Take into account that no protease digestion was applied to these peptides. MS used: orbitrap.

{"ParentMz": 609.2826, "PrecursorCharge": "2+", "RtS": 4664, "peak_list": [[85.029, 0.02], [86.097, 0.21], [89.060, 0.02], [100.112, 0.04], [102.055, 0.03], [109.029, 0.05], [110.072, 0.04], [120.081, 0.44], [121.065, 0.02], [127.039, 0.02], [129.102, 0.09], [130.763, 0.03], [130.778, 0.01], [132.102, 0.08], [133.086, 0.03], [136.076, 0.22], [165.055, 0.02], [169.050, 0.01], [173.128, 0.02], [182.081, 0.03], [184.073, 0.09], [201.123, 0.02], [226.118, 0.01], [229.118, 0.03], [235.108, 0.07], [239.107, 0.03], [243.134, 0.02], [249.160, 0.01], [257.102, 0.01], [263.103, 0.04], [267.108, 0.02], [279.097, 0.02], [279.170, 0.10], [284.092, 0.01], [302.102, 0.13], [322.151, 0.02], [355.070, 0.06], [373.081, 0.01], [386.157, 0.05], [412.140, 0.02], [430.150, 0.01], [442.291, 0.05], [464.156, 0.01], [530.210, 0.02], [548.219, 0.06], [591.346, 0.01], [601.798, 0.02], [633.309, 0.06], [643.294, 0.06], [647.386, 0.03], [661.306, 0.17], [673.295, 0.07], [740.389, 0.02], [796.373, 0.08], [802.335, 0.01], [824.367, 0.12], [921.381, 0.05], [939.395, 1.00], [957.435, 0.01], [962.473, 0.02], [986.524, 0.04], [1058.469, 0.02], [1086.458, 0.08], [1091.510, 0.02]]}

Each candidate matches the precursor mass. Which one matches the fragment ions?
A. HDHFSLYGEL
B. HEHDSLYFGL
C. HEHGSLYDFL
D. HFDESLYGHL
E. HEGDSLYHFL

Choose C, HEHGSLYDFL. The b and y ion matches total 3 for A, 3 for B, 8 for C, 2 for D and 6 for E.

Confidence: 99%
Assignments: immonium L/I 86.097 | immonium E 102.055 | immonium H 110.072 | immonium F 120.081 | y1 132.102 | immonium Y 136.076 | SL-CO internal 173.128 | SL internal 201.123 | DF-CO internal 235.108 | DF internal 263.103 | b2 267.108 | YD internal 279.097 | y2 279.170 | b6-H2O++ 322.151 | b3-H2O 386.157 | b5-H2O 530.210 | b5 548.219 | a6 633.309 | b6-H2O 643.294 | b6 661.306 | a7 796.373 | b7 824.367 | b8-H2O 921.381 | b8 939.395 | a9 1058.469 | b9 1086.458